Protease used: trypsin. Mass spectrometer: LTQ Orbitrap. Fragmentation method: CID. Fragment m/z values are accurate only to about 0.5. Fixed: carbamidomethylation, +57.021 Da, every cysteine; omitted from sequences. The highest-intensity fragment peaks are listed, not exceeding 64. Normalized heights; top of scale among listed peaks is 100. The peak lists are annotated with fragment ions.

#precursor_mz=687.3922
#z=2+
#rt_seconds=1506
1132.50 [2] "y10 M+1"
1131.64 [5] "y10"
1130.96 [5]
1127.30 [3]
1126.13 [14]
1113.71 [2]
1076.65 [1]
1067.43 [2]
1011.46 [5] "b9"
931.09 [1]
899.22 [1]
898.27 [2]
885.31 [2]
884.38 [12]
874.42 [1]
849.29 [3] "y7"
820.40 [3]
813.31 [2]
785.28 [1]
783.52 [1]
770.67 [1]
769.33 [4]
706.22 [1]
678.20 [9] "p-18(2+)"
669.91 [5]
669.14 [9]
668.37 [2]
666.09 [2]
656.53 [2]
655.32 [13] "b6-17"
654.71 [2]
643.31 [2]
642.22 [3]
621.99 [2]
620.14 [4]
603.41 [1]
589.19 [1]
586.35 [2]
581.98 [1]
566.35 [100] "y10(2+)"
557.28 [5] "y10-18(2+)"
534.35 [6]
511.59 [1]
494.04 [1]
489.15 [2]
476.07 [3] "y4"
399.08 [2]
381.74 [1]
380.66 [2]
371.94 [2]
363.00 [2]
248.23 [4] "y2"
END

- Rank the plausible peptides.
  1. LEPGKM[Oxidation]LLIDTK | 99%

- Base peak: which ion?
  The peak at m/z 566.35 comes from y10(2+), that is, the last 10 residues (PGKMLLIDTK), charge 2+.

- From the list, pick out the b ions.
  b9.

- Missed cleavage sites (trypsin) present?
  Total missed: 1 (after K5).

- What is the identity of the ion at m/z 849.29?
  m/z 849.29 corresponds to y7, i.e. the last 7 residues (MLLIDTK), charge 1+.